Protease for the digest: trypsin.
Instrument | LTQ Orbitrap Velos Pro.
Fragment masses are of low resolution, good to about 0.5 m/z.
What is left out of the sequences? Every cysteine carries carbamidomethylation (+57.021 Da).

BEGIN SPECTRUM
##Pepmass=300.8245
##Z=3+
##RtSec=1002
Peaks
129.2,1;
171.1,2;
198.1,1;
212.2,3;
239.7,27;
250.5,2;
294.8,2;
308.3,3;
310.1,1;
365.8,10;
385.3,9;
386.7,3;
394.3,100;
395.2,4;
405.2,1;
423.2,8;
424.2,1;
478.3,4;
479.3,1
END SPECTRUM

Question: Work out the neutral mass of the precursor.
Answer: Subtract 1.00728 from the m/z and multiply the result by 3: 899.452 Da.

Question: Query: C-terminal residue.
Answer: Lysine (K)

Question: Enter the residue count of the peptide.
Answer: Its length is 8 residues.

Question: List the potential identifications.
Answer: LGDHPYAK
P(correct): 99%
Alternatives: none close

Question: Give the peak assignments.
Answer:
b4++ 212.2
y4++ 239.7
y5++ 308.3
y6++ 365.8
y7-H2O++ 385.3
y7++ 394.3
b4 423.2
b4 isotope 424.2
y4 478.3
y4 isotope 479.3

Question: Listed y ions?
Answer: y4, y5, y6 and y7.

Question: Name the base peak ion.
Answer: The peak at m/z 394.3 is y7++: the last 7 residues (GDHPYAK), charge 2+.

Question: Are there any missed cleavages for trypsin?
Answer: No missed cleavages.

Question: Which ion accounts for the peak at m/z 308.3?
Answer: At m/z 308.3: y5++, corresponding to the last 5 residues (HPYAK), charge 2+.